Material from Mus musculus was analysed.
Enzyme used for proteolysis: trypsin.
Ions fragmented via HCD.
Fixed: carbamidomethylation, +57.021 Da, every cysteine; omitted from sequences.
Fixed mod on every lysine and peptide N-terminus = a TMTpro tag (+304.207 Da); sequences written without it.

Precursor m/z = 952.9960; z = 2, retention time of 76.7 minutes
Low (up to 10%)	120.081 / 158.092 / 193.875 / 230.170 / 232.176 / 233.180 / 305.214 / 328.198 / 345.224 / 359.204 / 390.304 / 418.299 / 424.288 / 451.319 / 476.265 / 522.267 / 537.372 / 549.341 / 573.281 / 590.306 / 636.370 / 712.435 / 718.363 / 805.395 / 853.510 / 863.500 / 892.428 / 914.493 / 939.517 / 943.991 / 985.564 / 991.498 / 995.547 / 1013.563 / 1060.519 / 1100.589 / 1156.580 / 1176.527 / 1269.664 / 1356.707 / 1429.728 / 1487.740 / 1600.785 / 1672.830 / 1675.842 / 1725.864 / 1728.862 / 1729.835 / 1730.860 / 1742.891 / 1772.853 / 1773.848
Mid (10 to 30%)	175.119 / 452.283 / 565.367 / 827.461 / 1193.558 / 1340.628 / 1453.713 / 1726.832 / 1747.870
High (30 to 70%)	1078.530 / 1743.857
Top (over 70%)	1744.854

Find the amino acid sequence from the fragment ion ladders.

Converting the precursor at m/z 952.9960 (2+) to neutral mass gives 1903.977 Da.

Beginning at water plus a proton (19.018), read the y ions from the C-terminus:
y1 175.119: +156.101 = R
y3 345.224: +170.105 = a mass that would fit A + V, or G + L/I
y4 476.265: +131.041 = M
y5 590.306: +114.041 = N
y6 718.363: +128.057 = Q
y7 805.395: +87.032 = S
y8 892.428: +87.033 = S
y9 991.498: +99.070 = V
y10 1078.530: +87.032 = S
y11 1193.558: +115.028 = D
y12 1340.628: +147.070 = F
y13 1453.713: +113.085 = L/I
Difference between MH+ and the last y ion: 451.27 = F with the terminal +304.21

Here is the b series, read from the N-terminus and starting from a proton (1.007):
b1 452.283: +451.276 = F with the terminal +304.21
b2 565.367: +113.084 = L/I
b3 712.435: +147.068 = F
b4 827.461: +115.026 = D
b5 914.493: +87.032 = S
b6 1013.563: +99.070 = V
b7 1100.589: +87.026 = S
b ion 1429.728: +329.139 = a gap (residues unknown)
b ion 1730.860: +301.132 = a gap (residues unknown)
MH+ - H2O - last b ion: 156.11 = R

From these steps alone: FLFDSVSSQNM<gap 170.105>R. Each L may be isoleucine.

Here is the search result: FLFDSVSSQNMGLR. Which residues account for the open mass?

- GL: calculated 170.106, observed 170.105
Peptide mass: 1903.979 Da (calculated).

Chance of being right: 0.99
Peak assignments: 175.119 [y1], 345.224 [y3], 476.265 [y4], 590.306 [y5], 718.363 [y6], 805.395 [y7], 892.428 [y8], 991.498 [y9], 1078.530 [y10], 1193.558 [y11], 1340.628 [y12], 1453.713 [y13], 452.283 [b1], 565.367 [b2], 712.435 [b3], 827.461 [b4], 914.493 [b5], 1013.563 [b6], 1100.589 [b7], 1429.728 [b10], 1730.860 [b13], 158.092 [y1-17], 328.198 [y3-17], 573.281 [y5-17], 1060.519 [y10-18], 1176.527 [y11-17], 995.547 [b6-18], 424.288 [a1], 537.372 [a2], 985.564 [a6], 943.991 [parent-18^2+], 120.081 [imm. F], 305.214 [whole tag]